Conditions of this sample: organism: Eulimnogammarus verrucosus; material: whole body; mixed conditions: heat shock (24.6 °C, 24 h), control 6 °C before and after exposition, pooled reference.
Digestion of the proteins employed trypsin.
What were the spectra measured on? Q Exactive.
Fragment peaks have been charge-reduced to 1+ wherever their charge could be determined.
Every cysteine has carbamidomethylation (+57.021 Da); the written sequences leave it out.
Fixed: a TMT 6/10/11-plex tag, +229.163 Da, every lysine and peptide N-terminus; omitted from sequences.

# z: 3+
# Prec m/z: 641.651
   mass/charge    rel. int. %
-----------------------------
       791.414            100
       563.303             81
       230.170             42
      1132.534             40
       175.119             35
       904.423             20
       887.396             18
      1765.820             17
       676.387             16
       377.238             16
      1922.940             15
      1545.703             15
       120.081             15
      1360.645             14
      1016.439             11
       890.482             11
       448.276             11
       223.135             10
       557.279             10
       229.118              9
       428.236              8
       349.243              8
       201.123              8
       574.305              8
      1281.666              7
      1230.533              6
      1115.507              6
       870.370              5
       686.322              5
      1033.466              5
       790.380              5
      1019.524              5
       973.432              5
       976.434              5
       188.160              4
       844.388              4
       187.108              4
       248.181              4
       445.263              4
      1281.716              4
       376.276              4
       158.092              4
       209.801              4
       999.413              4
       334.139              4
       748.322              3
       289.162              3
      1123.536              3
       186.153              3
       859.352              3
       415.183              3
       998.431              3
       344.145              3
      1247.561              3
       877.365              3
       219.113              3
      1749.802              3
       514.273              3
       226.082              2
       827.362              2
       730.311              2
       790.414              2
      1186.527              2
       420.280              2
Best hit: FADIDVENSEENRR
Confidence: confident
Formula: C77[13C]4H128N23[15N]O30 | Bond coverage: 11 of 13 | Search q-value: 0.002 | Residues the ladder does not order: S9-E10, N12-R13
Explained peaks: b5+ = 791.414 | b3+ = 563.303 | intact tag = 230.170 | y9+ = 1132.534 | y1+ = 175.119 | y7+ = 904.423 | y7-NH3+ = 887.396 | b4+ = 676.387 | b1+ = 377.238 | precursor+ = 1922.940 | Imm-F = 120.081 | y11+ = 1360.645 | y8-NH3+ = 1016.439 | b6+ = 890.482 | b2+ = 448.276 | y3++ = 223.135 | y4-NH3+ = 557.279 | int DI = 229.118 | y3-NH3+ = 428.236 | a1+ = 349.243 | int DI-CO = 201.123 | y4+ = 574.305 | y10-NH3+ = 1230.533 | y9-NH3+ = 1115.507 | y5-NH3+ = 686.322 | y8+ = 1033.466 | y6+ = 790.380 | b7+ = 1019.524 | y3+ = 445.263 | y1-NH3+ = 158.092 | int ADID = 415.183 | int DID = 344.145 | y10+ = 1247.561 | a2+ = 420.280